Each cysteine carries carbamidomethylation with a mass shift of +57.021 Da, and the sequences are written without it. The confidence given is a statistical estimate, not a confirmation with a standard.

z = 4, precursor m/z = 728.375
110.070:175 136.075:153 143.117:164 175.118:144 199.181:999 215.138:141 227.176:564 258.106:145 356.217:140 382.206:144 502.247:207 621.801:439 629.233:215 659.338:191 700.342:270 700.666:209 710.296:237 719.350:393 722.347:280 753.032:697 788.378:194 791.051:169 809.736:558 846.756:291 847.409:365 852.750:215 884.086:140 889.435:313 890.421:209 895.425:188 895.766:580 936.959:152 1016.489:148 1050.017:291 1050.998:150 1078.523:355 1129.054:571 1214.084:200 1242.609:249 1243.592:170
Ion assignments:
Imm-H: 110.070
y1: 175.118
a2: 199.181
internal IT: 215.138
b2: 227.176
internal EQ: 258.106
b3: 356.217
y11 2+: 621.801
y6: 659.338
y19 3+: 700.342
y20 3+: 719.350
y21 3+: 753.032
y7: 788.378
y23 3+: 809.736
y25 3+: 895.425
y25 3+ M+1: 895.766
y17 2+: 936.959
y9: 1016.489
y19 2+: 1050.017
y20 2+: 1078.523
y21 2+: 1129.054
y23 2+: 1214.084
y11: 1242.609
Top hit: ILEQGITGPEGHVLSHPEEVEAEAVNR (confidence 0.90)
PTMs: none
Matched intensity: 68%
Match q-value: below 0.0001
Neutral mass: 2909.471 Da

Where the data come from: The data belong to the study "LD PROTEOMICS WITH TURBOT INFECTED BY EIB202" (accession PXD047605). The sample material stems from Scophthalmus maximus. Liver homogenised in sucrose buffer, lipid droplets purified by ultracentrifugation and washing, proteins extracted; 4D label-free LC-MS/MS on Q Exactive HF. Digested with trypsin. Peptides were fragmented with HCD and the spectra were recorded on Q Exactive HF.